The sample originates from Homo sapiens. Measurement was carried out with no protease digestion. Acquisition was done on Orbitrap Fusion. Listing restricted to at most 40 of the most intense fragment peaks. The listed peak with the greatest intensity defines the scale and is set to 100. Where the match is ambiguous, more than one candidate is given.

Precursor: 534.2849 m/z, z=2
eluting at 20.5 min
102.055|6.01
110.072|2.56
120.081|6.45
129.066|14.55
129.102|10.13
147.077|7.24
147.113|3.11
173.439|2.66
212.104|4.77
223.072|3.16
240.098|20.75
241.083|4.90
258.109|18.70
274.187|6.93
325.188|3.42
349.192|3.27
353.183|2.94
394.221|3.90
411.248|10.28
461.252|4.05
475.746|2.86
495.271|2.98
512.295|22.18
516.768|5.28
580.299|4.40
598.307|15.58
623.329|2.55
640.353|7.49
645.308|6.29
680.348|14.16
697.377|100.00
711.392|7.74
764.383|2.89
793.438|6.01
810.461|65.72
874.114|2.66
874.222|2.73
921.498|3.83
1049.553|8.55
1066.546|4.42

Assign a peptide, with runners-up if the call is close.
EQIGQTHRV
Match probability: 99%

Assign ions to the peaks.
y6	697.377
y7	810.461
y4	512.295
b2-H2O	240.098
b2	258.109
y6-NH3	680.348
y3	411.248
y5	640.353
y2	274.187
y7-NH3	793.438
a1	102.055
b2-NH3	241.083
y8-NH3++	461.252
y3-NH3	394.221
y8-NH3	921.498
y6++	349.192
y4-NH3	495.271
b3-H2O	353.183
b8++	475.746
Imm-H	110.072
y5-NH3	623.329

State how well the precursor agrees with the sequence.
Since the calculated m/z is 534.2833, the error works out to +3.1 ppm.

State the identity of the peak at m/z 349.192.
m/z: 349.192 | Ion: y6++ | Description: the last 6 residues (GQTHRV), charge 2+

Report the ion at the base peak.
m/z 697.377 corresponds to y6, i.e. the last 6 residues (GQTHRV), charge 1+.